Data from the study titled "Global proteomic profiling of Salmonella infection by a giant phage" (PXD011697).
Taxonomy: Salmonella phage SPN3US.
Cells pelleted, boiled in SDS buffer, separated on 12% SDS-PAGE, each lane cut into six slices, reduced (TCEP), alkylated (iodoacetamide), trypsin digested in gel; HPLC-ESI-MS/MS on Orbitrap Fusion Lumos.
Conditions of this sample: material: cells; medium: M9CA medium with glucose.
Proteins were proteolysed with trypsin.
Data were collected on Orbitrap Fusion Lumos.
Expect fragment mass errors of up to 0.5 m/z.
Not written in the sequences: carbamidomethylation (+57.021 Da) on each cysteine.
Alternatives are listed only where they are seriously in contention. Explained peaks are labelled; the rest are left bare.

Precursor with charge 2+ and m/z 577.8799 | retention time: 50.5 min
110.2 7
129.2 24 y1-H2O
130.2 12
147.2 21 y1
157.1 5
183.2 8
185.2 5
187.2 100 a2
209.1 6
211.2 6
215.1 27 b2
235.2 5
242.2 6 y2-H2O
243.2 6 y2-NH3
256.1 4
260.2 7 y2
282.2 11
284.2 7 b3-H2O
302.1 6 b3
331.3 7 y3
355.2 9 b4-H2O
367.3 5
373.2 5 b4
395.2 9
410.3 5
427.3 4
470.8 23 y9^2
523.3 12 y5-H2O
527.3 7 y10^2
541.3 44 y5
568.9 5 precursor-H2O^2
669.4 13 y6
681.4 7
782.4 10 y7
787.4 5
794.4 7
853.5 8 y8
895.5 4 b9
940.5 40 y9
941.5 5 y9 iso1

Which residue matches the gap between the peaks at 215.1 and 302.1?
Measured gap 87.0 versus residue mass 87.0: a match to serine (S).

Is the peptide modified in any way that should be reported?
The answer is no.

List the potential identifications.
TLSALKPLALK
Estimated confidence: very high

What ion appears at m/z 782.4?
m/z 782.4 corresponds to y7, i.e. the last 7 residues (LKPLALK), charge 1+.

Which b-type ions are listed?
b2, b3, b4 and b9.

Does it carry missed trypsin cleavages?
None were missed.